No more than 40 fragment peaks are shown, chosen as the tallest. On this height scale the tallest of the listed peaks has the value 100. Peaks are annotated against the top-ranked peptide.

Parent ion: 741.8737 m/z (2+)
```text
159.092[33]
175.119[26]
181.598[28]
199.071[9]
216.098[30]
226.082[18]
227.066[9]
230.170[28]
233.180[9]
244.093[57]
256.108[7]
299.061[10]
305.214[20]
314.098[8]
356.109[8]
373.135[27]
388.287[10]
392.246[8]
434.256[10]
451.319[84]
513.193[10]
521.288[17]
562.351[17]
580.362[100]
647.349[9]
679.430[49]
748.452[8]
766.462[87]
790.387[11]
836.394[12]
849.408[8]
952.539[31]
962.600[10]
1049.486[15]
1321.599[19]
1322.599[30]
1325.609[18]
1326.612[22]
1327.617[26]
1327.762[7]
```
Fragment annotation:
y1 +K(tmtpro) 451.319
y2 +E 580.362
y3 +V 679.430
y4 +S 766.462
y5 +W 952.539
b2 +NE 244.093
b3 +E 373.135
y2-18 562.351
y4-18 748.452
b2-18 226.082
b2-17 227.066
b3-17 356.109
b5-18 513.193
a2 216.098
imm. W 159.092
cleaved tag 305.214
Possible sequences:
* NEEGTWSVEK(tmtpro) - 0.99
Mods: a TMTpro tag on K10
Elemental formula: C58[13C]7H100N14[15N]2O23
Monoisotopic mass: 1481.7323 Da
Precursor error: +0.4 ppm
Matched intensity: 62%
Backbone bonds with an ion: 7 of 9
Protein: Selenium-binding protein 2 (Selenbp2, Q63836)
Stretches of unproven order: N1-E2, G4-T5

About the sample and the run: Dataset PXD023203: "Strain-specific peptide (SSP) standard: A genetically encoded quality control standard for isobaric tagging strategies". Source species: Mus musculus. Mouse liver proteins digested with trypsin, peptides labelled with TMTpro 16-plex, pooled 1:1 across channels, C18 SPE; Orbitrap Eclipse LC-MS with hrMS2, SPS-MS3 or RTS-MS3 acquisition, with or without FAIMS. Sample conditions: material: liver; mixed channels: liver from 8 mouse strains (129S1/SvImJ, A/J, C57BL/6J, CAST/EiJ, NOD/ShiLtJ, NZO/HlLtJ, PWK/PhJ, WSB/EiJ). Digestion of the proteins employed trypsin. Mass spectrometer: Orbitrap Eclipse. Fragmentation method: HCD.